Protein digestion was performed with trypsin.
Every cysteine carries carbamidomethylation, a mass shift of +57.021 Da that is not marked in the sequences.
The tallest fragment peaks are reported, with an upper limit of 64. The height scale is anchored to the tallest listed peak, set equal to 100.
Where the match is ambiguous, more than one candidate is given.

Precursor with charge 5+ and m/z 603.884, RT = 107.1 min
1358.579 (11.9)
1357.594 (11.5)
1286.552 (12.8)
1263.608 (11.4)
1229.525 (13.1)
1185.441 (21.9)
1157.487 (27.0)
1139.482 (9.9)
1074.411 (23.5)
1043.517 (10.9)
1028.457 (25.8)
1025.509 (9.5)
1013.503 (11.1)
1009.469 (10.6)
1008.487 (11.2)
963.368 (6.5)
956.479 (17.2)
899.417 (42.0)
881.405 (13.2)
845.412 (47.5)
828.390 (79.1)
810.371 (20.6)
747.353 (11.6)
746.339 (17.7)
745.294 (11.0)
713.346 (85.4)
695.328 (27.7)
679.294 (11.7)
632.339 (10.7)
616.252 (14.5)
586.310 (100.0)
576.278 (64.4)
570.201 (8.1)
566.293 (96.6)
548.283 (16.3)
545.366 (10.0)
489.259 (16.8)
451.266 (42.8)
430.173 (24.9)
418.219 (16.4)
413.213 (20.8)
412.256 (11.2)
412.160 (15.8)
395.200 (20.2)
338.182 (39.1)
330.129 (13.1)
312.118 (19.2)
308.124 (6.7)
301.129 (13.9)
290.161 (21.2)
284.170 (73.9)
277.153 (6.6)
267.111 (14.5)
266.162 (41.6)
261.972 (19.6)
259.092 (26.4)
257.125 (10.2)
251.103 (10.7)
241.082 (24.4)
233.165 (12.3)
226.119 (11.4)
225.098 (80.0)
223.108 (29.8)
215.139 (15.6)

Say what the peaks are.
ion	m/z
y2+	284.17
y3+	413.21
y4+	576.28
y6+	899.42
y7+	1028.46
y9+	1286.55
y10++	679.29
b2+	225.10
b3+	338.18
b4+	451.27
b5+	566.29
b7+	828.39
b8+	956.48
y2-H2O+	266.16
y3-H2O+	395.20
y5-H2O+	695.33
y6-H2O+	881.41
y8-H2O+	1139.48
b5-H2O+	548.28
b7-H2O+	810.37
int(SY-CO)	223.11
int(EE-H2O)	241.08
int(SY)	251.10
int(GAQ)	257.13
int(EE)	259.09
int(EH)	267.11
int(HY)	301.13
int(SYG)	308.12
int(AEE-H2O)	312.12
int(AEE)	330.13
int(HYE-H2O)	412.16
int(KPVS)	412.26
int(HYE)	430.17
int(EWHY)	616.25

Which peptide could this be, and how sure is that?
HSLLDFDKPVSYGAQAEEEWHYEHK (secure, 99%)

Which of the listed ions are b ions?
b2, b3, b4, b5, b7 and b8.

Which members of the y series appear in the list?
y2, y3, y4, y6, y7, y9 and y10.

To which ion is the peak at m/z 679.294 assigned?
Ion y10++ is the peak at m/z 679.294: the last 10 residues (AEEEWHYEHK), charge 2+.